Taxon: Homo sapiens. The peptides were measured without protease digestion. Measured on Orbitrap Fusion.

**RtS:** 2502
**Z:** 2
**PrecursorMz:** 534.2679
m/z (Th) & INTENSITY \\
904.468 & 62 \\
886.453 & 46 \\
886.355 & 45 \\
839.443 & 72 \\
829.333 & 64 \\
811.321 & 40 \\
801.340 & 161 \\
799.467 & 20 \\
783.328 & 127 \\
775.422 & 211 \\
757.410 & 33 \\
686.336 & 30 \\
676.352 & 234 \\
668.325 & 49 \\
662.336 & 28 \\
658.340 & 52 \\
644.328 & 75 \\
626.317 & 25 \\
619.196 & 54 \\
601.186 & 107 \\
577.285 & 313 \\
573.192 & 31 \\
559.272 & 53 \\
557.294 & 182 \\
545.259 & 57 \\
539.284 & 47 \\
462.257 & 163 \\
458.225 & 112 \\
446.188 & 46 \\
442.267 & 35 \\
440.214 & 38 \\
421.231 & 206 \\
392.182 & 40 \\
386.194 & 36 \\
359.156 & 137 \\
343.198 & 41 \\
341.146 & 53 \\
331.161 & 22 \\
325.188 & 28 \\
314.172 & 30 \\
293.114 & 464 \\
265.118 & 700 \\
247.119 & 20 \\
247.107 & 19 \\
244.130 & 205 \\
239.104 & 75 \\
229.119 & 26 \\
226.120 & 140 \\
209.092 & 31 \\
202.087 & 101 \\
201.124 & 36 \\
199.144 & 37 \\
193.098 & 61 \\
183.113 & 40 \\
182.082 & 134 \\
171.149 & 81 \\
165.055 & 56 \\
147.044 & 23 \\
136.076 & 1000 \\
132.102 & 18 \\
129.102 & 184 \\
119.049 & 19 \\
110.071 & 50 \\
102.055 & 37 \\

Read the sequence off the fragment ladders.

The precursor has m/z 534.2679 and charge 2+, which gives a neutral mass of 1066.521 Da.

In the y series, reading runs from the C-terminus and begins at water plus a proton (19.018):
y1 132.102: +113.084 = L/I
y? 462.257: +330.155 = an open gap
y? 577.285: +115.028 = D
y? 676.352: +99.067 = V
y? 775.422: +99.070 = V
y? 904.468: +129.046 = E
From the last y ion to the whole peptide (MH+): 163.06 = Y

The b ions, taken from the N-terminus, build up from a proton (1.007):
b2 293.114: +292.107 = possibly E + Y
b3 392.182: +99.068 = V

Together the steps give YEVVD[330.155]L, with each open stretch written as its mass. Mass does not tell L from I, so L stands for either.

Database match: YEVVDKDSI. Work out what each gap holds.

Gap 330.155 -> KDS (330.154)
Its calculated mass is 1066.518 Da, and the precursor gives 1066.521.

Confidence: 99%
Peak assignments:
102.055: E immonium
132.102: y1+
136.076: Y immonium
171.149: int VV-CO
199.144: int VV
201.124: y2-H2O+
229.119: int EV
244.130: int DK
265.118: a2+
293.114: b2+
314.172: int VVD
331.161: int KDS
343.198: int VDK
359.156: int DKD
392.182: b3+
442.267: int VVDK
446.188: int DKDS
458.225: int VDKD
462.257: y4+
559.272: y5-H2O+
577.285: y5+
658.340: y6-H2O+
676.352: y6+
757.410: y7-H2O+
775.422: y7+
886.453: y8-H2O+
904.468: y8+